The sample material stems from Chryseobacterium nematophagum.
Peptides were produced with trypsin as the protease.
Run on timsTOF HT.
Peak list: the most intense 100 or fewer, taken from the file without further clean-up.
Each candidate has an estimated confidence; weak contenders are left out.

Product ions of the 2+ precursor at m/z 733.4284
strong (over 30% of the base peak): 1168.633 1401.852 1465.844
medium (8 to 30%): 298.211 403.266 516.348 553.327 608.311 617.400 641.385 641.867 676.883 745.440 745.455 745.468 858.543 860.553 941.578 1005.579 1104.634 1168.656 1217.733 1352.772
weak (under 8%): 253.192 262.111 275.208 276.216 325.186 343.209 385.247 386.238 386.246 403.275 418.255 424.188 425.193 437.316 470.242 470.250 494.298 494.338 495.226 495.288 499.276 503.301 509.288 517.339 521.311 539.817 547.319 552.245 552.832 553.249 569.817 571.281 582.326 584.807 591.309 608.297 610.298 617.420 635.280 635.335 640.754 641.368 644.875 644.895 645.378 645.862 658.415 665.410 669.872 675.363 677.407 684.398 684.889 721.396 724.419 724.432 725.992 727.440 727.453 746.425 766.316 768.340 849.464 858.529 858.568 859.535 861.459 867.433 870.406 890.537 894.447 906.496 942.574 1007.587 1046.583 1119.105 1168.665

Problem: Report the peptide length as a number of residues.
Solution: 12 residues long.

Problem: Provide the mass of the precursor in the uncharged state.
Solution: 1464.842 Da; that is (m/z − 1.00728) times 2.

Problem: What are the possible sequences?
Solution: {"IAIYM[Oxidation]IQTIQKK": "99%"}

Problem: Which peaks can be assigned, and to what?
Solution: [(275.208, "y2"), (403.266, "y3"), (516.348, "y4"), (617.400, "y5"), (745.455, "y6"), (858.543, "y7"), (1005.579, "y8"), (503.301, "y8++"), (1168.633, "y9"), (641.368, "y10++"), (1352.772, "y11"), (676.883, "y11++"), (298.211, "b3"), (608.311, "b5"), (721.396, "b6"), (849.464, "b7"), (386.238, "y3-NH3"), (727.440, "y6-H2O"), (941.578, "y8-CH4SO"), (1217.733, "y10-CH4SO"), (724.419, "prec-H2O++"), (1465.844, "prec"), (424.188, "internal IYM[Oxidation]"), (495.226, "internal AIYM[Oxidation]"), (552.245, "internal YM[Oxidation]IQ"), (942.574, "y8-CH4SO iso1")]

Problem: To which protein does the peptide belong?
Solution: Uncharacterized protein (D1632_13190, A0A3M7L745), residues 253 to 264 (shared; other genes: 1).

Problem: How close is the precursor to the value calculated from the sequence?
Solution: Against the calculated m/z of 733.4260, the error is +3.3 ppm.

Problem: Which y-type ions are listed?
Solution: y2, y3, y4, y5, y6, y7, y8, y9, y10 and y11.